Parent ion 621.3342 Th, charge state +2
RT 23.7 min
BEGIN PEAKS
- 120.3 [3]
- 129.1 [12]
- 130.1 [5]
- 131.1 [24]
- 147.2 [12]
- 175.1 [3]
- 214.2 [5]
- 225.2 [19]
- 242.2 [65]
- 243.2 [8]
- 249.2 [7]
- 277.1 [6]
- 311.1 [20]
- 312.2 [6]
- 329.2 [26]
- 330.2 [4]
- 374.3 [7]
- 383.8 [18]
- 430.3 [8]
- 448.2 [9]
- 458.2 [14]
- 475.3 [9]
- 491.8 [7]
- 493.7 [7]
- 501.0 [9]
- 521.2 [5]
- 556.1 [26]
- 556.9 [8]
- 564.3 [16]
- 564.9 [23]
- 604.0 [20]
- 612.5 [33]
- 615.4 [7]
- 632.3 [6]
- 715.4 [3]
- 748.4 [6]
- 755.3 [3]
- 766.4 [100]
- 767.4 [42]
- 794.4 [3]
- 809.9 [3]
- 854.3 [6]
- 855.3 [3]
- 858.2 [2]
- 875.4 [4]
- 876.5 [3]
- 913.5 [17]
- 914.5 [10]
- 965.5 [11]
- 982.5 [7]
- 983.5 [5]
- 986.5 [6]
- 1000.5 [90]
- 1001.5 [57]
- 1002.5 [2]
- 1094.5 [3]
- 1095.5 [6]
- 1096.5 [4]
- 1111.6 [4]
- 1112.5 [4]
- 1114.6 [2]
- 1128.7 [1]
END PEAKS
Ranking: {"LQSFPGHTGAVK": "firm, 99%"}
PTMs: none; Formula: C56H88N16O16; Calculated mass: 1240.6564 Da; Source protein: WD repeat-containing protein 81 (Wdr81, Q5ND34); Species: Mus musculus; Neutral mass: 1240.654 Da
Fragment ions: y1+ (147.2), y4+ (374.3), y5+ (475.3), y8+ (766.4), y8++ (383.8), y9+ (913.5), y10+ (1000.5), y10++ (501.0), y11+ (1128.7), y11++ (564.9), b2+ (242.2), b3+ (329.2), b11+ (1095.5), y1-H2O+ (129.1), y8-H2O+ (748.4), y10-H2O+ (982.5), y11-NH3+ (1111.6), b2-NH3+ (225.2), b3-H2O+ (311.1), a2+ (214.2), a4+ (448.2), b4-H2O+ or y5-NH3+ (458.2), b5-NH3+ or y11-H2O++ (556.1), parent-H2O++ (612.5), y9+ 13C (914.5), y10+ 13C (1001.5), b11+ 13C (1096.5)

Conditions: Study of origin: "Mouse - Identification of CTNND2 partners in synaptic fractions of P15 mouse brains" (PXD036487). The material is from Mus musculus. Experimental condition: strain: Swiss; material: brain synaptic membrane fraction; time: postnatal day 15. Digest: trypsin. MS/MS on Orbitrap Fusion, fragmentation by HCD. The fragment scans are low resolution (about ±0.5 m/z).